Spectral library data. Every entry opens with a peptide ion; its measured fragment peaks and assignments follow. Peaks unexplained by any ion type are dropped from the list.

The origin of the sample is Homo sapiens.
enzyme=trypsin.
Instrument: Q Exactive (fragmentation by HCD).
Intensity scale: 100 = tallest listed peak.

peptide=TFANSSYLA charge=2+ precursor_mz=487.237
* [120.081, 16] Imm-F
* [136.076, 100] Imm-Y
* [186.087, 4] internal AN
* [202.082, 7] internal NS
* [203.139, 21] y2
* [221.128, 24] a2
* [249.123, 14] b2
* [273.119, 6] internal ANS
* [320.160, 5] b3
* [333.155, 5] internal FAN
* [420.190, 4] internal FANS
* [434.203, 4] b4
* [521.235, 4] b5
* [590.256, 7] b6-H2O
Reliability: 0.99